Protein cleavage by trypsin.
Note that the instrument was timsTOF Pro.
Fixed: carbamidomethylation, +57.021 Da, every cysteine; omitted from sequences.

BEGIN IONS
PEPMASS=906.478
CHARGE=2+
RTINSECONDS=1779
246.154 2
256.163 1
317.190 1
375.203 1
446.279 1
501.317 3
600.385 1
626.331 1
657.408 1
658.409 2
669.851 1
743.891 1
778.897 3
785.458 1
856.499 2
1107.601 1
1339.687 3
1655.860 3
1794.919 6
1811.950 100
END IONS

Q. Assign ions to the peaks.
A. precursor+ at 1811.95 | y16++ at 778.90 | y17+ at 1655.86 | y5+ at 501.32 | y9+ at 856.50 | y2+ at 246.15 | y7+ at 657.41 | b3+ at 256.16 | y13++ at 626.33 | y6+ at 600.39 | y14++ at 669.85 | y8+ at 785.46 | y11+ at 1107.60 | y3+ at 317.19

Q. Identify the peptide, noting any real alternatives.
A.
- GVVAFSSGNHAQGVALAAR (secure)